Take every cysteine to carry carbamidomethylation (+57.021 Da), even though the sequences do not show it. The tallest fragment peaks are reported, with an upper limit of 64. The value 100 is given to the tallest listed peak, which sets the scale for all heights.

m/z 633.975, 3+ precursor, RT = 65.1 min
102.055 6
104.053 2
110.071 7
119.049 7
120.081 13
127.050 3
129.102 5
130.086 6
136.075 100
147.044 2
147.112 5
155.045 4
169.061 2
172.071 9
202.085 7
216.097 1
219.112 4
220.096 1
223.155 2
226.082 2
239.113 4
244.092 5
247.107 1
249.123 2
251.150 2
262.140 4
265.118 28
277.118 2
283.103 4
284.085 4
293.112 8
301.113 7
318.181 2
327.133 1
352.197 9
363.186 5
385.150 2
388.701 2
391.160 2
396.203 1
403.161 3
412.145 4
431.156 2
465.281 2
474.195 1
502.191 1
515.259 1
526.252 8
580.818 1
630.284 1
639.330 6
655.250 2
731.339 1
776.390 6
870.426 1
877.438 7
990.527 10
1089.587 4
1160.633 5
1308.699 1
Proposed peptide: YEGNEFAVLTHLYTDK - confident
Calculated mass: 1898.9050 Da | Matched intensity: 84% | Bond coverage: 11 of 15 | Protein match: diguanylate cyclase (HMPREF9195_00688, A0AA87TFC7)
Explained peaks:
mz,ion
147.112,y1
262.140,y2
363.186,y3
526.252,y4
639.330,y5
776.390,y6
388.701,y6(2+)
877.438,y7
990.527,y8
1089.587,y9
1160.633,y10
580.818,y10(2+)
293.112,b2
129.102,y1-H2O
130.086,y1-NH3
265.118,a2
172.071,GN internal
216.097,NE-CO internal
219.112,FA internal
223.155,HL-CO internal
226.082,NE-H2O internal
239.113,TH internal
244.092,NE internal
249.123,EF-CO internal
251.150,HL internal
277.118,EF internal
283.103,EGN-H2O internal
301.113,EGN internal
318.181,FAV internal
352.197,LTH internal
391.160,NEF internal
465.281,LTHL internal
515.259,THLY internal
102.055,imm E
110.071,imm H
120.081,imm F
136.075,imm Y

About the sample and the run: Proteolysis: trypsin. Instrument: Q Exactive.